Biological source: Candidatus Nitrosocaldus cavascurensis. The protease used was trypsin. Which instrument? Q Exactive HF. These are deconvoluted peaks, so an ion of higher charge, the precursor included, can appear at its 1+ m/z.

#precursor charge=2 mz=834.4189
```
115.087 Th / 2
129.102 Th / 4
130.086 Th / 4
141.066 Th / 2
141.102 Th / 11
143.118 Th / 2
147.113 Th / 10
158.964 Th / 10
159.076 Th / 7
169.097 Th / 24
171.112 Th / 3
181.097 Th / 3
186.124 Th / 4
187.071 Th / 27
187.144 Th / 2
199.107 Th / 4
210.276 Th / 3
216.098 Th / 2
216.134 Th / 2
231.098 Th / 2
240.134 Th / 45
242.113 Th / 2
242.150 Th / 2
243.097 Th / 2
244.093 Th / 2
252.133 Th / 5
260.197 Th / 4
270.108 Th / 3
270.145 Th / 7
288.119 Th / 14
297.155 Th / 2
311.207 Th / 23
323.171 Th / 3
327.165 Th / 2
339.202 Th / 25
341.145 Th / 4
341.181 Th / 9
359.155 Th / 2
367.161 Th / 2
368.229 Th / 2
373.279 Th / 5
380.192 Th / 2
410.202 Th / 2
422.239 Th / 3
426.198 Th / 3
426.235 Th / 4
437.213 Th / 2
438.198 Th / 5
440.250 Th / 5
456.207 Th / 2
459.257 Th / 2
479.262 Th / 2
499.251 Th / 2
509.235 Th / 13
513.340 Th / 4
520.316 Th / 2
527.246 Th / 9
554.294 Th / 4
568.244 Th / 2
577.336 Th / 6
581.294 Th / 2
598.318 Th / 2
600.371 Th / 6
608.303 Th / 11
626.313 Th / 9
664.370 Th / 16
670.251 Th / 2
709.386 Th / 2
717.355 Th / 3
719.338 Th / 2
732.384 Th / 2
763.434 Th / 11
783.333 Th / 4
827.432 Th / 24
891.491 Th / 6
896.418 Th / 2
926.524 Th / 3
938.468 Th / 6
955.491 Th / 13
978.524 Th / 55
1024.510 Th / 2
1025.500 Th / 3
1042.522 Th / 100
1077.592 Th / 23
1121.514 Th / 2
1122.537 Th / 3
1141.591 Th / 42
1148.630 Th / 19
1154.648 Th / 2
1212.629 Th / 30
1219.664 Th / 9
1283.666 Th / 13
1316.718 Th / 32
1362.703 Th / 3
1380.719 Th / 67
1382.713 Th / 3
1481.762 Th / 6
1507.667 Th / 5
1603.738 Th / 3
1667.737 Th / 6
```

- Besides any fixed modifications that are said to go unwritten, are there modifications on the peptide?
  Yes, it carries oxidation on M13.

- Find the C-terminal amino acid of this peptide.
  K = lysine.

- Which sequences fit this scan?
  GETPAAVSQYSGM(ox)LIK (confidence 0.99)

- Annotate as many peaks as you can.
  {"y(1)": 147.113, "y(2)": 260.197, "y(3)": 373.279, "y(4)": 520.316, "y(5)": 577.336, "y(6)": 664.370, "y(7)": 827.432, "y(8)": 955.491, "y(9)": 1042.522, "y(10)": 1141.591, "y(11)": 1212.629, "y(12)": 1283.666, "y(13)": 1380.719, "y(14)": 1481.762, "b(2)": 187.071, "b(3)": 288.119, "b(5)": 456.207, "b(6)": 527.246, "b(7)": 626.313, "y(1)-H2O": 129.102, "y(1)-NH3": 130.086, "y(5)-CH4SO": 513.340, "y(6)-CH4SO": 600.371, "y(7)-CH4SO": 763.434, "y(8)-CH4SO": 891.491, "y(8)-NH3": 938.468, "y(9)-CH4SO": 978.524, "y(9)-H2O": 1024.510, "y(9)-NH3": 1025.500, "y(10)-CH4SO": 1077.592, "y(11)-CH4SO": 1148.630, "y(12)-CH4SO": 1219.664, "y(13)-CH4SO": 1316.718, "y(13)-H2O": 1362.703, "y(14)-H2O++": 732.384, "b(3)-H2O": 270.108, "b(4)-H2O": 367.161, "b(5)-H2O": 438.198, "b(6)-H2O": 509.235, "b(7)-H2O": 608.303, "a(2)": 159.076, "a(6)": 499.251, "a(7)": 598.318, "internal PA-CO": 141.102, "internal AV-CO": 143.118, "internal PA": 169.097, "internal AV": 171.112, "internal TP-H2O": 181.097, "internal TP": 199.107, "internal SQ": 216.098, "internal ET": 231.098, "internal PAA": 240.134, "internal AAV": 242.150, "internal TPA-H2O": 252.133, "internal TPA": 270.145, "internal PAAV": 339.202, "internal TPAA": 341.181, "internal PAAVS": 426.235, "internal PAAVSQ": 554.294}

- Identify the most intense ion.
  m/z 1042.522 is labelled y(9), which refers to the last 9 residues (SQYSGMLIK), charge 1+.

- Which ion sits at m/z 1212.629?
  m/z 1212.629, ion y(11), the last 11 residues (AVSQYSGMLIK), charge 1+.

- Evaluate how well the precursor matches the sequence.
  The deviation from the calculated m/z of 834.4191 is -0.2 ppm.